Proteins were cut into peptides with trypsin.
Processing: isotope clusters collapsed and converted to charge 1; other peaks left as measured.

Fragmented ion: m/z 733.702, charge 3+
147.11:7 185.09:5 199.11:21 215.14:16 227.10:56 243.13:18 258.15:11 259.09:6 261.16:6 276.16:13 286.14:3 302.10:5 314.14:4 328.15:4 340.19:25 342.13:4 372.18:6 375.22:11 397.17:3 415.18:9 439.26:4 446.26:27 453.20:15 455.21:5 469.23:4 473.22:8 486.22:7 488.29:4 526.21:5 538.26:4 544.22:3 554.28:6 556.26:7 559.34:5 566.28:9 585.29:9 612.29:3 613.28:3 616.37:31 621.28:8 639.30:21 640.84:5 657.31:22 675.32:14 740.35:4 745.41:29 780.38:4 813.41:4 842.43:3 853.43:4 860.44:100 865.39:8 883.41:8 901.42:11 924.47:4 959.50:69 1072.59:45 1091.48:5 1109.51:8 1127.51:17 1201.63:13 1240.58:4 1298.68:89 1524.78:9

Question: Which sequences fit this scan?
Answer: LEETTTPEPELVDEGIAVEK
Reliability: firm, 99%

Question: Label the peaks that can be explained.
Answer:
m/z 147.11: y1
m/z 199.11: int(TP)
m/z 215.14: a2
m/z 227.10: int(PE)
m/z 243.13: b2
m/z 258.15: y2-H2O
m/z 259.09: int(EE)
m/z 276.16: y2
m/z 302.10: int(DEG)
m/z 328.15: int(TPE)
m/z 340.19: int(PEL)
m/z 372.18: b3
m/z 375.22: y3
m/z 415.18: int(DEGI)
m/z 439.26: int(PELV)
m/z 446.26: y4
m/z 453.20: int(PEPE)
m/z 455.21: b4-H2O
m/z 469.23: int(EPEL)
m/z 554.28: int(PELVD)
m/z 556.26: b5-H2O
m/z 559.34: y5
m/z 566.28: int(PEPEL)
m/z 616.37: y6
m/z 640.84: y12-H2O^2
m/z 657.31: b6-H2O
m/z 675.32: b6
m/z 745.41: y7
m/z 813.41: y15^2
m/z 842.43: y8-H2O
m/z 860.44: y8
m/z 883.41: b8-H2O
m/z 901.42: b8
m/z 959.50: y9
m/z 1072.59: y10
m/z 1109.51: b10-H2O
m/z 1127.51: b10
m/z 1201.63: y11
m/z 1298.68: y12
m/z 1524.78: y14

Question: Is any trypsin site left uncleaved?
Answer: No.

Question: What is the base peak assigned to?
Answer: That peak, m/z 860.44, is y8: the last 8 residues (DEGIAVEK), charge 1+.

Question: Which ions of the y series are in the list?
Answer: y1, y2, y3, y4, y5, y6, y7, y8, y9, y10, y11, y12, y14 and y15.

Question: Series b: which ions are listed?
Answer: b2, b3, b6, b8 and b10.